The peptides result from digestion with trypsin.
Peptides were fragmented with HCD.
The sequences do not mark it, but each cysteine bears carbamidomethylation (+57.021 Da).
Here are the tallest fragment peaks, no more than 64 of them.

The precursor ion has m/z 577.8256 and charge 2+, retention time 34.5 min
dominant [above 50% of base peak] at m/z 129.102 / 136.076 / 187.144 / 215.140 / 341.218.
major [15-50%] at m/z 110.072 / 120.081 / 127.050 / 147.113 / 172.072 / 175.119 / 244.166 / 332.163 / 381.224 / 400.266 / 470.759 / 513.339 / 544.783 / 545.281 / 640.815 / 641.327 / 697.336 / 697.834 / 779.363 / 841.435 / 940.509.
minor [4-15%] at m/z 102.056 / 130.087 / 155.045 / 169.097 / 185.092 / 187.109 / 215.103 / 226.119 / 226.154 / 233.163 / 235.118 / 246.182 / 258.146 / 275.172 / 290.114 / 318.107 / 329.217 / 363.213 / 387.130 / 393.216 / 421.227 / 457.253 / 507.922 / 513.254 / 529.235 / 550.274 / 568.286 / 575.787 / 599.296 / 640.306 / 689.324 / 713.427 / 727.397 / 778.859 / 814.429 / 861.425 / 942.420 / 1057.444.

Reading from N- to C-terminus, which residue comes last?
Lysine [K].

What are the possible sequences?
TLVNKEEPPK
Confidence in the match: 0.99

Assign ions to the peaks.
a2 at 187.14 | y1-H2O at 129.10 | y3 at 341.22 | b2 at 215.14 | y8 at 940.51 | y2 at 244.17 | y7 at 841.44 | y1 at 147.11 | y8^2 at 470.76 | b7 at 814.43 | y1-NH3 at 130.09 | y6 at 727.40 | y7^2 at 421.23 | y2-H2O at 226.15 | imm. E at 102.06

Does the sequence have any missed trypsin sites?
After K5; 1 in total.

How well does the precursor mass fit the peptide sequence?
m/z (calc) = 577.8244; error = +2.0 ppm.

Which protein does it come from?
Polymerase delta-interacting protein 3 (POLDIP3, Q9BY77), residues 256 to 265.

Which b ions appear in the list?
b2 and b7.